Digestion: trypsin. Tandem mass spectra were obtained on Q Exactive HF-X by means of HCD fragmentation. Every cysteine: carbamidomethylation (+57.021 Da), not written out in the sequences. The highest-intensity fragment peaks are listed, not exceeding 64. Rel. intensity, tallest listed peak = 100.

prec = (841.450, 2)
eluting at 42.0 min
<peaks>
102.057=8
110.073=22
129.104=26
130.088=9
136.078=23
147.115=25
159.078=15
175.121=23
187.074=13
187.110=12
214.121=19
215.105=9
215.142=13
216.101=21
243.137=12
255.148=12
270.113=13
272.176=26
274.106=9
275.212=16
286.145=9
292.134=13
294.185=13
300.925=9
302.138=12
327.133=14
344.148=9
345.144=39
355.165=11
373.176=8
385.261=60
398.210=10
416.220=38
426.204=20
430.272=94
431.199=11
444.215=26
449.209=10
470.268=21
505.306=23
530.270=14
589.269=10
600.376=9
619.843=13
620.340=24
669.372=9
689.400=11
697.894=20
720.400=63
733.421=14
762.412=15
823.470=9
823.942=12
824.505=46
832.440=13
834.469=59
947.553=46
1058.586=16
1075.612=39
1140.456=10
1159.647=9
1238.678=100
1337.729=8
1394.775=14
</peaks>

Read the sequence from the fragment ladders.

Converting the precursor at m/z 841.450 (2+) to neutral mass gives 1680.885 Da.

y series, read from the C-terminus, beginning at water plus a proton (19.018):
y1 147.115: +128.097 = K
y2 275.212: +128.097 = K
y4 505.306: +230.094 = a gap that could be E + T, or M + V
y5 620.340: +115.034 = D
y6 733.421: +113.081 = L/I
y7 834.469: +101.048 = T
y8 947.553: +113.084 = L/I
y9 1075.612: +128.059 = Q
y10 1238.678: +163.066 = Y
y ion 1394.775: +156.097 = a gap that could be R, or G + V
Interval from the last y ion to the full peptide (MH+): 287.12 = a gap that could be T + W

In the b series, reading runs from the N-terminus and begins at a proton (1.007):
b2 159.078: +158.071 = a gap that could be A + S, or G + T
b ion 345.144: +186.066 = a gap that could be W, or A + D, or E + G
b ion 444.215: +99.071 = V

Between the cleavages of b 159.078 and y 1394.775, by the precursor mass: 129.05 = E
Between the cleavages of b 345.144 and y 1394.775, by the precursor mass: 57.02 = G

Putting the steps together: [158.071]EGVYQLTLD[230.094]KK. This is not a full sequence. L stands for leucine or isoleucine, which have the same mass.

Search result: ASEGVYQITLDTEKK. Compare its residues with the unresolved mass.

AS weighs 158.069, for the gap of 158.071.
TE weighs 230.090, for the gap of 230.094.
Calculated mass 1680.857 Da; observed 1680.885 Da.

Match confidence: 0.99
Identified fragments: 102.057 -> immonium E | 129.104 -> y1-H2O | 130.088 -> y1-NH3 | 136.078 -> immonium Y | 147.115 -> y1 | 159.078 -> b2 | 187.074 -> int(EG) | 215.142 -> int(IT) | 270.113 -> b3-H2O | 274.106 -> int(SEG) | 275.212 -> y2 | 286.145 -> int(EGV) | 292.134 -> int(YQ) | 327.133 -> b4-H2O | 345.144 -> b4 | 373.176 -> int(SEGV) | 416.220 -> a5 | 426.204 -> b5-H2O | 444.215 -> b5 | 449.209 -> int(EGVY) | 505.306 -> y4 | 589.269 -> b6-H2O | 619.843 -> y10 2+ | 620.340 -> y5 | 669.372 -> y11 2+ | 697.894 -> y12 2+ | 733.421 -> y6 | 762.412 -> y13 2+ | 832.440 -> parent-H2O 2+ | 834.469 -> y7 | 947.553 -> y8 | 1058.586 -> y9-NH3 | 1075.612 -> y9 | 1238.678 -> y10 | 1394.775 -> y12